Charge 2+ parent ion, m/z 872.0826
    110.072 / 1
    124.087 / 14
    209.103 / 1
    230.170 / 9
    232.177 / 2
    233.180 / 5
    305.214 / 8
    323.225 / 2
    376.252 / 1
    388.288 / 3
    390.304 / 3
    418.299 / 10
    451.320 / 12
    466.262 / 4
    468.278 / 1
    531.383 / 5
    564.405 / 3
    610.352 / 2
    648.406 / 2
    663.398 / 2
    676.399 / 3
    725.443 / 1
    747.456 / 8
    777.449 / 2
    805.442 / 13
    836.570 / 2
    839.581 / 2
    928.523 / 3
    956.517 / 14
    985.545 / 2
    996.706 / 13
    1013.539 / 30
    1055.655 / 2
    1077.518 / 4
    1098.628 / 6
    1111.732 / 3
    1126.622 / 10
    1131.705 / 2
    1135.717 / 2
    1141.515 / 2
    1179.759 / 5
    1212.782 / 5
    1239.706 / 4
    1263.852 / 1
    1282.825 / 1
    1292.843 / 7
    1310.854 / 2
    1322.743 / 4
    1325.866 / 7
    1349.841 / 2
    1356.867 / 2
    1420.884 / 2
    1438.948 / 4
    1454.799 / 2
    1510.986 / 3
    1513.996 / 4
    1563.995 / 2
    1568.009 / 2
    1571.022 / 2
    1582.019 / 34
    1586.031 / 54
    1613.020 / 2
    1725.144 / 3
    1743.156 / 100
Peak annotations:
451.32 → y1
564.41 → y2
996.71 → y3
1111.73 → y4
1212.78 → y5
1325.87 → y6
418.30 → b1
531.38 → b2
747.46 → b4
1179.76 → b5
1292.84 → b6
390.30 → a1
1743.16 → precursor
305.21 → cleaved tag
Sequence: [TMTpro]-LLTDK[TMTpro]LK[TMTpro] 0.50; alternatively [TMTpro]-ILTDK[TMTpro]LK[TMTpro] 0.50

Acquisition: The sample was prepared from Python bivittatus. Experimental condition: material: heart ventricle tissue; mixed: pooled feeding timepoints (TMT multiplex). The protein sample was treated with trypsin for digestion. The data come from Q Exactive HF-X. These are deconvoluted peaks, so an ion of higher charge, the precursor included, can appear at its 1+ m/z.